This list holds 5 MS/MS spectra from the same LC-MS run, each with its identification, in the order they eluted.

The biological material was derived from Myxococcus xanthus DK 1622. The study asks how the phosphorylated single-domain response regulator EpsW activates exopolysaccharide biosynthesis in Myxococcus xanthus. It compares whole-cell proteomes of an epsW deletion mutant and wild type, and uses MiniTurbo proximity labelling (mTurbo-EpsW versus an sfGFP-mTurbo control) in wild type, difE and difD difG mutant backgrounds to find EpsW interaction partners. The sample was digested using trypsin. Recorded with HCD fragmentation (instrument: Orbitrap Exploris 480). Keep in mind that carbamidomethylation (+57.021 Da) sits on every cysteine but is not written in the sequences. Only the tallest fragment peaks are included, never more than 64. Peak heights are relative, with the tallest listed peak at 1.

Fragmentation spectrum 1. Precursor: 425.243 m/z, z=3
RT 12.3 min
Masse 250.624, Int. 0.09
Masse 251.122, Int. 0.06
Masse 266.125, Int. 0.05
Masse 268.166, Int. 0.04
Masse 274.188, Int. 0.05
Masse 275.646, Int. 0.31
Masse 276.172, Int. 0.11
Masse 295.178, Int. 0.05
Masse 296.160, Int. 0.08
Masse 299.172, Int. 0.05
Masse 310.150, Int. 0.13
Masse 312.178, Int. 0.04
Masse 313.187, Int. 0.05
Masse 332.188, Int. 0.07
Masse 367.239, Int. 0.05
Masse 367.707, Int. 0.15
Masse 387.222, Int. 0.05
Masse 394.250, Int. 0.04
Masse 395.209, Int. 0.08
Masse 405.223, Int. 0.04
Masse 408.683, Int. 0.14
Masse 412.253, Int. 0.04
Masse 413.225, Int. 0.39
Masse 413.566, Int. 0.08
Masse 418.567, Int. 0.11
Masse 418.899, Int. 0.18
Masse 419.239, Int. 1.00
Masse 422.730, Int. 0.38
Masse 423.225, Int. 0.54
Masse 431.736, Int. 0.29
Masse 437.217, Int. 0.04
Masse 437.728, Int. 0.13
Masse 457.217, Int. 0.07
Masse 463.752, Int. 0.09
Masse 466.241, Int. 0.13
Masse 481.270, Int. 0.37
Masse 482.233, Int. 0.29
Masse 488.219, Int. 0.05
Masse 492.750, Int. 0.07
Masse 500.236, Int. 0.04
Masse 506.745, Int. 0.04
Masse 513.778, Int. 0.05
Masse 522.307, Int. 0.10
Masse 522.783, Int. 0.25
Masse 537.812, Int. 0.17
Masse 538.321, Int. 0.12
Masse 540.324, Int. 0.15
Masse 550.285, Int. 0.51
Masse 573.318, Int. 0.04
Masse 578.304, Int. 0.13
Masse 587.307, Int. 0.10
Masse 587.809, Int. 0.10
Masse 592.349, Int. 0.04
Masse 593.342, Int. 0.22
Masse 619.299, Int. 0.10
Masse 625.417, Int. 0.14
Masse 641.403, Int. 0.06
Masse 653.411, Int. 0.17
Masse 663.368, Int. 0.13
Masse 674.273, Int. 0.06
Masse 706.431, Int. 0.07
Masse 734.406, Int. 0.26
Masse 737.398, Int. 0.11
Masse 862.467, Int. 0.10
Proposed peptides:
1. QALVQAIHHTR	0.99
Chemical formula: C55H92N20O15; Bond coverage: 7 of 10; Species: Myxococcus xanthus; Precursor neutral mass: 1272.707 Da
Identified fragments:
Masse 250.624, Int. 0.09 ?
Masse 251.122, Int. 0.06 ?
Masse 266.125, Int. 0.05 ?
Masse 268.166, Int. 0.04 ?
Masse 274.188, Int. 0.05 ?
Masse 275.646, Int. 0.31 y4(2+)
Masse 276.172, Int. 0.11 ?
Masse 295.178, Int. 0.05 b3-H2O
Masse 296.160, Int. 0.08 b3-NH3
Masse 299.172, Int. 0.05 internal VQA
Masse 310.150, Int. 0.13 ?
Masse 312.178, Int. 0.04 ?
Masse 313.187, Int. 0.05 b3
Masse 332.188, Int. 0.07 y5(2+)
Masse 367.239, Int. 0.05 ?
Masse 367.707, Int. 0.15 y6(2+)
Masse 387.222, Int. 0.05 ?
Masse 394.250, Int. 0.04 b4-H2O
Masse 395.209, Int. 0.08 ?
Masse 405.223, Int. 0.04 ?
Masse 408.683, Int. 0.14 ?
Masse 412.253, Int. 0.04 b4
Masse 413.225, Int. 0.39 y3
Masse 413.566, Int. 0.08 ?
Masse 418.567, Int. 0.11 ?
Masse 418.899, Int. 0.18 ?
Masse 419.239, Int. 1.00 p-H2O(3+)
Masse 422.730, Int. 0.38 ?
Masse 423.225, Int. 0.54 y7-NH3(2+)
Masse 431.736, Int. 0.29 y7(2+)
Masse 437.217, Int. 0.04 ?
Masse 437.728, Int. 0.13 ?
Masse 457.217, Int. 0.07 ?
Masse 463.752, Int. 0.09 ?
Masse 466.241, Int. 0.13 ?
Masse 481.270, Int. 0.37 y8(2+)
Masse 482.233, Int. 0.29 ?
Masse 488.219, Int. 0.05 ?
Masse 492.750, Int. 0.07 ?
Masse 500.236, Int. 0.04 ?
Masse 506.745, Int. 0.04 ?
Masse 513.778, Int. 0.05 ?
Masse 522.307, Int. 0.10 b5-H2O
Masse 522.783, Int. 0.25 ?
Masse 537.812, Int. 0.17 y9(2+)
Masse 538.321, Int. 0.12 ?
Masse 540.324, Int. 0.15 ?
Masse 550.285, Int. 0.51 y4
Masse 573.318, Int. 0.04 ?
Masse 578.304, Int. 0.13 ?
Masse 587.307, Int. 0.10 ?
Masse 587.809, Int. 0.10 ?
Masse 592.349, Int. 0.04 ?
Masse 593.342, Int. 0.22 b6-H2O
Masse 619.299, Int. 0.10 ?
Masse 625.417, Int. 0.14 ?
Masse 641.403, Int. 0.06 ?
Masse 653.411, Int. 0.17 ?
Masse 663.368, Int. 0.13 y5
Masse 674.273, Int. 0.06 ?
Masse 706.431, Int. 0.07 b7-H2O
Masse 734.406, Int. 0.26 y6
Masse 737.398, Int. 0.11 ?
Masse 862.467, Int. 0.10 y7
Further peaks fit a co-eluting peptide: RLVGNLHSGYR [z=3] - 482.23 is y4, 540.32 is b5, 619.30 is y5, 653.41 is b6

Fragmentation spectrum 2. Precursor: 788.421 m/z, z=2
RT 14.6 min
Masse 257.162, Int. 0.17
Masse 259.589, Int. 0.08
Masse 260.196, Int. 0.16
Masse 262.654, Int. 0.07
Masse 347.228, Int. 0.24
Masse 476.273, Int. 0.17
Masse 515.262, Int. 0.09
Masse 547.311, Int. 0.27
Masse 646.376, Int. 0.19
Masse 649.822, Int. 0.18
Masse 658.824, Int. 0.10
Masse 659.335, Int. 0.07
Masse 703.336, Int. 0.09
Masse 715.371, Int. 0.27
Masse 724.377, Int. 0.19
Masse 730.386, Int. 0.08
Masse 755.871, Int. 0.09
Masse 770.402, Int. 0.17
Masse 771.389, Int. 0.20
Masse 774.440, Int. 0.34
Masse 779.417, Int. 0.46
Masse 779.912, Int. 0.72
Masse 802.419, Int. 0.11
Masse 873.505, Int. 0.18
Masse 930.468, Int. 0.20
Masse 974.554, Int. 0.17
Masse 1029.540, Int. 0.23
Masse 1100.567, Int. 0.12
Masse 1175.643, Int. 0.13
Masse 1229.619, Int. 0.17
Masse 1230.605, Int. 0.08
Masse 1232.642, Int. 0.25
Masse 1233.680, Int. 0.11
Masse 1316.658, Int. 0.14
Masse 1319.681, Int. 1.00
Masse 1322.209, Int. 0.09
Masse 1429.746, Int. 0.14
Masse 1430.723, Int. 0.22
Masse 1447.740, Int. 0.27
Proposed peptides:
1. KQSGSNTVQVAESIK	0.99
Chemical formula: C65H114N20O25; Bond coverage: 13 of 14; Species: Myxococcus xanthus; Precursor neutral mass: 1574.827 Da
Identified fragments:
Masse 257.162, Int. 0.17 b2
Masse 259.589, Int. 0.08 ?
Masse 260.196, Int. 0.16 y2
Masse 262.654, Int. 0.07 ?
Masse 347.228, Int. 0.24 y3
Masse 476.273, Int. 0.17 y4
Masse 515.262, Int. 0.09 b10(2+)
Masse 547.311, Int. 0.27 y5
Masse 646.376, Int. 0.19 y6
Masse 649.822, Int. 0.18 b13-H2O(2+)
Masse 658.824, Int. 0.10 b13(2+)
Masse 659.335, Int. 0.07 ?
Masse 703.336, Int. 0.09 b7
Masse 715.371, Int. 0.27 b14(2+)
Masse 724.377, Int. 0.19 y14(2+)
Masse 730.386, Int. 0.08 ?
Masse 755.871, Int. 0.09 ?
Masse 770.402, Int. 0.17 ?
Masse 771.389, Int. 0.20 ?
Masse 774.440, Int. 0.34 y7
Masse 779.417, Int. 0.46 p-H2O(2+)
Masse 779.912, Int. 0.72 p-NH3(2+)
Masse 802.419, Int. 0.11 b8
Masse 873.505, Int. 0.18 y8
Masse 930.468, Int. 0.20 b9
Masse 974.554, Int. 0.17 y9
Masse 1029.540, Int. 0.23 b10
Masse 1100.567, Int. 0.12 b11
Masse 1175.643, Int. 0.13 y11
Masse 1229.619, Int. 0.17 b12
Masse 1230.605, Int. 0.08 ?
Masse 1232.642, Int. 0.25 y12
Masse 1233.680, Int. 0.11 ?
Masse 1316.658, Int. 0.14 b13
Masse 1319.681, Int. 1.00 y13
Masse 1322.209, Int. 0.09 ?
Masse 1429.746, Int. 0.14 b14
Masse 1430.723, Int. 0.22 y14-NH3
Masse 1447.740, Int. 0.27 y14

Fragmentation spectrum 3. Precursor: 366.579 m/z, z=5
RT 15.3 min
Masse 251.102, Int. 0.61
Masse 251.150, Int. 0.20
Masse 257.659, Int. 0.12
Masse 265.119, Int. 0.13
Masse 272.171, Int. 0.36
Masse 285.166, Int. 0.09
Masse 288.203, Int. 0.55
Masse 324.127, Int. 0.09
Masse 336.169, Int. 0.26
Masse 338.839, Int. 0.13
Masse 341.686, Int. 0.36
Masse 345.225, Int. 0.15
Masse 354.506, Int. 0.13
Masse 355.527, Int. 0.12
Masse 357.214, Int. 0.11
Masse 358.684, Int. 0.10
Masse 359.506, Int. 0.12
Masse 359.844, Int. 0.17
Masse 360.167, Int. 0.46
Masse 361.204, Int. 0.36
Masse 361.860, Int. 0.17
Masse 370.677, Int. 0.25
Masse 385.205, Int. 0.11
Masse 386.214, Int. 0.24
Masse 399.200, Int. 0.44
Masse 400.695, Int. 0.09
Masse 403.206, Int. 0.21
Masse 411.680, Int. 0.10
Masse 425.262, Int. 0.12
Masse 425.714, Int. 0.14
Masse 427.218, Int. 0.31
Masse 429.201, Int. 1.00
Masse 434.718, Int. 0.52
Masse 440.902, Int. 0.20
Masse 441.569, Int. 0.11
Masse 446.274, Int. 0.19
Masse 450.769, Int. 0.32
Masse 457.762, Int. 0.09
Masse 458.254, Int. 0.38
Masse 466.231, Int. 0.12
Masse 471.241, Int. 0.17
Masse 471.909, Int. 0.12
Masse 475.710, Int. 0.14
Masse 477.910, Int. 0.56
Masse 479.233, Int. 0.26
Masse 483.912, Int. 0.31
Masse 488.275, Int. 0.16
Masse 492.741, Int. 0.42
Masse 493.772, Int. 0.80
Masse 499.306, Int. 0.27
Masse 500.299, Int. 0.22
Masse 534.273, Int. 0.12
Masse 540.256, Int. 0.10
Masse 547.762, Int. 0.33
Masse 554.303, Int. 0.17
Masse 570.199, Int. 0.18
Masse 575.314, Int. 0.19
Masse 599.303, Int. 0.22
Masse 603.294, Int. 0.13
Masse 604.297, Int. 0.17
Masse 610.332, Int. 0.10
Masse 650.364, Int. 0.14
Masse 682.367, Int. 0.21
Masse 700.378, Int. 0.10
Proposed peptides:
1. TDYEILHGMGHGEGGKK	0.90
Chemical formula: C78H121N23O26S; Bond coverage: 7 of 16; Species: Myxococcus xanthus; Precursor neutral mass: 1827.859 Da
Identified fragments:
Masse 251.102, Int. 0.61 ?
Masse 251.150, Int. 0.20 ?
Masse 257.659, Int. 0.12 ?
Masse 265.119, Int. 0.13 ?
Masse 272.171, Int. 0.36 ?
Masse 285.166, Int. 0.09 ?
Masse 288.203, Int. 0.55 ?
Masse 324.127, Int. 0.09 ?
Masse 336.169, Int. 0.26 ?
Masse 338.839, Int. 0.13 ?
Masse 341.686, Int. 0.36 ?
Masse 345.225, Int. 0.15 ?
Masse 354.506, Int. 0.13 ?
Masse 355.527, Int. 0.12 ?
Masse 357.214, Int. 0.11 ?
Masse 358.684, Int. 0.10 ?
Masse 359.506, Int. 0.12 ?
Masse 359.844, Int. 0.17 ?
Masse 360.167, Int. 0.46 ?
Masse 361.204, Int. 0.36 ?
Masse 361.860, Int. 0.17 ?
Masse 370.677, Int. 0.25 ?
Masse 385.205, Int. 0.11 y8(2+)
Masse 386.214, Int. 0.24 ?
Masse 399.200, Int. 0.44 ?
Masse 400.695, Int. 0.09 ?
Masse 403.206, Int. 0.21 y12(3+)
Masse 411.680, Int. 0.10 ?
Masse 425.262, Int. 0.12 ?
Masse 425.714, Int. 0.14 ?
Masse 427.218, Int. 0.31 ?
Masse 429.201, Int. 1.00 ?
Masse 434.718, Int. 0.52 ?
Masse 440.902, Int. 0.20 y13(3+)
Masse 441.569, Int. 0.11 ?
Masse 446.274, Int. 0.19 ?
Masse 450.769, Int. 0.32 ?
Masse 457.762, Int. 0.09 ?
Masse 458.254, Int. 0.38 ?
Masse 466.231, Int. 0.12 ?
Masse 471.241, Int. 0.17 ?
Masse 471.909, Int. 0.12 ?
Masse 475.710, Int. 0.14 ?
Masse 477.910, Int. 0.56 ?
Masse 479.233, Int. 0.26 y10(2+)
Masse 483.912, Int. 0.31 y14(3+)
Masse 488.275, Int. 0.16 ?
Masse 492.741, Int. 0.42 ?
Masse 493.772, Int. 0.80 ?
Masse 499.306, Int. 0.27 ?
Masse 500.299, Int. 0.22 ?
Masse 534.273, Int. 0.12 ?
Masse 540.256, Int. 0.10 ?
Masse 547.762, Int. 0.33 y11(2+)
Masse 554.303, Int. 0.17 ?
Masse 570.199, Int. 0.18 ?
Masse 575.314, Int. 0.19 y6
Masse 599.303, Int. 0.22 ?
Masse 603.294, Int. 0.13 ?
Masse 604.297, Int. 0.17 y12(2+)
Masse 610.332, Int. 0.10 ?
Masse 650.364, Int. 0.14 ?
Masse 682.367, Int. 0.21 ?
Masse 700.378, Int. 0.10 ?

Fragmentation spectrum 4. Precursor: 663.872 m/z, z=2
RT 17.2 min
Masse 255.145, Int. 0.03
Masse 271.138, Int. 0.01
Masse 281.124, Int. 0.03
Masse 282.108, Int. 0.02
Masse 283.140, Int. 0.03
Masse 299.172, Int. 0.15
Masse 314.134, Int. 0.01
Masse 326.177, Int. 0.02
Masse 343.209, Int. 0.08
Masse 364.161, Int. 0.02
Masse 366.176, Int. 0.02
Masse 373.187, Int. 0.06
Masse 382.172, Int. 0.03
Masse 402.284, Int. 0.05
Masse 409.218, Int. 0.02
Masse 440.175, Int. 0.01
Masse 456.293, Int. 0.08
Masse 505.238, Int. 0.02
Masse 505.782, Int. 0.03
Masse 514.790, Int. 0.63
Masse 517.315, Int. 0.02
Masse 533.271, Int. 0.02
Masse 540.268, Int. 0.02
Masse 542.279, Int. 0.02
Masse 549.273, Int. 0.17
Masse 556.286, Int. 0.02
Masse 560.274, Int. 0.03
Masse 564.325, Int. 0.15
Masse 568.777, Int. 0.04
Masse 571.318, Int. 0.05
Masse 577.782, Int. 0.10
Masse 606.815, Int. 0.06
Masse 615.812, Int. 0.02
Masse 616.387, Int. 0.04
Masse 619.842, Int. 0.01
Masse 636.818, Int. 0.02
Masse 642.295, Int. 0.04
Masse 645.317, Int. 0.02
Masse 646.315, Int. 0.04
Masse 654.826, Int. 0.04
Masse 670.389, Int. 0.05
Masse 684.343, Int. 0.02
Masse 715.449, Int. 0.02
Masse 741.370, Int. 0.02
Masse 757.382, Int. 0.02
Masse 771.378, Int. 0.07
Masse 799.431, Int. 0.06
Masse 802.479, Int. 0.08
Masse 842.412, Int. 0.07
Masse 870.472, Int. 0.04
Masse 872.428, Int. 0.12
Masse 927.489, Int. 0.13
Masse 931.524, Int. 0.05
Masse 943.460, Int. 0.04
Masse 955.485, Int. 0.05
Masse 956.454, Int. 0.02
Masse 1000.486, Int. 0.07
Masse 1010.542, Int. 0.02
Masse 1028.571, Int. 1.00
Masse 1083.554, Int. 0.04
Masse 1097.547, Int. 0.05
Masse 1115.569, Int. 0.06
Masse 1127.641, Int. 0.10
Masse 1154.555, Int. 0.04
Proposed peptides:
1. AQVPESVVDKVR	0.99
Chemical formula: C57H99N17O19; Bond coverage: 8 of 11; Species: Myxococcus xanthus; Precursor neutral mass: 1325.729 Da
Identified fragments:
Masse 255.145, Int. 0.03 ?
Masse 271.138, Int. 0.01 ?
Masse 281.124, Int. 0.03 ?
Masse 282.108, Int. 0.02 ?
Masse 283.140, Int. 0.03 ?
Masse 299.172, Int. 0.15 b3
Masse 314.134, Int. 0.01 internal PES
Masse 326.177, Int. 0.02 ?
Masse 343.209, Int. 0.08 ?
Masse 364.161, Int. 0.02 ?
Masse 366.176, Int. 0.02 ?
Masse 373.187, Int. 0.06 ?
Masse 382.172, Int. 0.03 ?
Masse 402.284, Int. 0.05 y3
Masse 409.218, Int. 0.02 ?
Masse 440.175, Int. 0.01 ?
Masse 456.293, Int. 0.08 ?
Masse 505.238, Int. 0.02 ?
Masse 505.782, Int. 0.03 y9-H2O(2+)
Masse 514.790, Int. 0.63 y9(2+)
Masse 517.315, Int. 0.02 y4
Masse 533.271, Int. 0.02 ?
Masse 540.268, Int. 0.02 ?
Masse 542.279, Int. 0.02 ?
Masse 549.273, Int. 0.17 ?
Masse 556.286, Int. 0.02 ?
Masse 560.274, Int. 0.03 ?
Masse 564.325, Int. 0.15 y10(2+)
Masse 568.777, Int. 0.04 ?
Masse 571.318, Int. 0.05 ?
Masse 577.782, Int. 0.10 ?
Masse 606.815, Int. 0.06 ?
Masse 615.812, Int. 0.02 ?
Masse 616.387, Int. 0.04 y5
Masse 619.842, Int. 0.01 y11-NH3(2+)
Masse 636.818, Int. 0.02 ?
Masse 642.295, Int. 0.04 ?
Masse 645.317, Int. 0.02 ?
Masse 646.315, Int. 0.04 ?
Masse 654.826, Int. 0.04 ?
Masse 670.389, Int. 0.05 ?
Masse 684.343, Int. 0.02 ?
Masse 715.449, Int. 0.02 y6
Masse 741.370, Int. 0.02 ?
Masse 757.382, Int. 0.02 ?
Masse 771.378, Int. 0.07 ?
Masse 799.431, Int. 0.06 ?
Masse 802.479, Int. 0.08 y7
Masse 842.412, Int. 0.07 ?
Masse 870.472, Int. 0.04 ?
Masse 872.428, Int. 0.12 ?
Masse 927.489, Int. 0.13 ?
Masse 931.524, Int. 0.05 y8
Masse 943.460, Int. 0.04 ?
Masse 955.485, Int. 0.05 ?
Masse 956.454, Int. 0.02 ?
Masse 1000.486, Int. 0.07 ?
Masse 1010.542, Int. 0.02 ?
Masse 1028.571, Int. 1.00 y9
Masse 1083.554, Int. 0.04 ?
Masse 1097.547, Int. 0.05 ?
Masse 1115.569, Int. 0.06 ?
Masse 1127.641, Int. 0.10 y10
Masse 1154.555, Int. 0.04 ?
Further peaks fit a co-eluting peptide: TAGPGATSQFAYR [z=2] - 409.22 is y3, 556.29 is y4, 684.34 is y5, 771.38 is y6, 872.43 is y7, 943.46 is y8, 1000.49 is y9, 1154.56 is y11

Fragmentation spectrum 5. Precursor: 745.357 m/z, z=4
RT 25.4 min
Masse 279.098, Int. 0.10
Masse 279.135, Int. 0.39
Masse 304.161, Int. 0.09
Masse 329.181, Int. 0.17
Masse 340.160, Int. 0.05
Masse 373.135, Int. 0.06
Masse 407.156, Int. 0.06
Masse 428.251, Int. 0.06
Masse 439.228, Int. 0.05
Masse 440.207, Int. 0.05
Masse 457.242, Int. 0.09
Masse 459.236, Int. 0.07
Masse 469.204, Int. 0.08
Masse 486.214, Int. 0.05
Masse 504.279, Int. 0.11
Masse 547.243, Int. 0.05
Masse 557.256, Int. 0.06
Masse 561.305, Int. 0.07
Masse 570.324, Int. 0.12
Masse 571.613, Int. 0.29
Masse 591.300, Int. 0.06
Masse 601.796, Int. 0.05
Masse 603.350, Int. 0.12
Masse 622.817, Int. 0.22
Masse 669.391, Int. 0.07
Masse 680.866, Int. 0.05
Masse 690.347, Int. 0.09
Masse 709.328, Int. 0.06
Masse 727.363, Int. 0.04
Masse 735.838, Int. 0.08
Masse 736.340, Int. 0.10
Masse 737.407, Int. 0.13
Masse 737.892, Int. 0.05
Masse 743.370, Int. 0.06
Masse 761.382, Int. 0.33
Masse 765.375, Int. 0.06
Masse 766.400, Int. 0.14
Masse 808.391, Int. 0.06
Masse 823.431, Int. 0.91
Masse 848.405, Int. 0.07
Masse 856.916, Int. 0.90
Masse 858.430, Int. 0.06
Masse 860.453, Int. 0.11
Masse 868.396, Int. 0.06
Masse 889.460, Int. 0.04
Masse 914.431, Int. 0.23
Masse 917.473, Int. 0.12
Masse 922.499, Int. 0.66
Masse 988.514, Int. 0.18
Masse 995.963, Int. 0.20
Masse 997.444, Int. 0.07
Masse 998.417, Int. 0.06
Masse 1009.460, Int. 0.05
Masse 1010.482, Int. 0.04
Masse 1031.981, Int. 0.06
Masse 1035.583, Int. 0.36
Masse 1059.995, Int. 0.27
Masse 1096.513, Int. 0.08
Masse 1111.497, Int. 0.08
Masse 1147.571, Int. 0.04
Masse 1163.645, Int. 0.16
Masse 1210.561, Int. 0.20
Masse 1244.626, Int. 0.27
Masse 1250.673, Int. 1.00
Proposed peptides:
1. DGKFIEAVGAYDPNQEPPKVEFNEER	0.99
Chemical formula: C132H196N34O45; Bond coverage: 13 of 25; Species: Myxococcus xanthus; Precursor neutral mass: 2977.399 Da
Identified fragments:
Masse 279.098, Int. 0.10 ?
Masse 279.135, Int. 0.39 ?
Masse 304.161, Int. 0.09 y2
Masse 329.181, Int. 0.17 ?
Masse 340.160, Int. 0.05 internal PNQ
Masse 373.135, Int. 0.06 internal NEE
Masse 407.156, Int. 0.06 internal GAYD
Masse 428.251, Int. 0.06 ?
Masse 439.228, Int. 0.05 ?
Masse 440.207, Int. 0.05 ?
Masse 457.242, Int. 0.09 ?
Masse 459.236, Int. 0.07 b9(2+)
Masse 469.204, Int. 0.08 internal PNQE
Masse 486.214, Int. 0.05 ?
Masse 504.279, Int. 0.11 internal KVEF
Masse 547.243, Int. 0.05 y4
Masse 557.256, Int. 0.06 ?
Masse 561.305, Int. 0.07 b5
Masse 570.324, Int. 0.12 ?
Masse 571.613, Int. 0.29 y14(3+)
Masse 591.300, Int. 0.06 ?
Masse 601.796, Int. 0.05 ?
Masse 603.350, Int. 0.12 ?
Masse 622.817, Int. 0.22 y10(2+)
Masse 669.391, Int. 0.07 ?
Masse 680.866, Int. 0.05 ?
Masse 690.347, Int. 0.09 b6
Masse 709.328, Int. 0.06 ?
Masse 727.363, Int. 0.04 ?
Masse 735.838, Int. 0.08 ?
Masse 736.340, Int. 0.10 ?
Masse 737.407, Int. 0.13 ?
Masse 737.892, Int. 0.05 ?
Masse 743.370, Int. 0.06 b7-H2O
Masse 761.382, Int. 0.33 b7
Masse 765.375, Int. 0.06 ?
Masse 766.400, Int. 0.14 ?
Masse 808.391, Int. 0.06 y13(2+)
Masse 823.431, Int. 0.91 ?
Masse 848.405, Int. 0.07 y14-NH3(2+)
Masse 856.916, Int. 0.90 y14(2+)
Masse 858.430, Int. 0.06 ?
Masse 860.453, Int. 0.11 b8
Masse 868.396, Int. 0.06 ?
Masse 889.460, Int. 0.04 ?
Masse 914.431, Int. 0.23 y15(2+)
Masse 917.473, Int. 0.12 b9
Masse 922.499, Int. 0.66 ?
Masse 988.514, Int. 0.18 b10
Masse 995.963, Int. 0.20 y16(2+)
Masse 997.444, Int. 0.07 ?
Masse 998.417, Int. 0.06 ?
Masse 1009.460, Int. 0.05 ?
Masse 1010.482, Int. 0.04 ?
Masse 1031.981, Int. 0.06 ?
Masse 1035.583, Int. 0.36 ?
Masse 1059.995, Int. 0.27 y18(2+)
Masse 1096.513, Int. 0.08 ?
Masse 1111.497, Int. 0.08 ?
Masse 1147.571, Int. 0.04 y9
Masse 1163.645, Int. 0.16 ?
Masse 1210.561, Int. 0.20 ?
Masse 1244.626, Int. 0.27 y10
Masse 1250.673, Int. 1.00 ?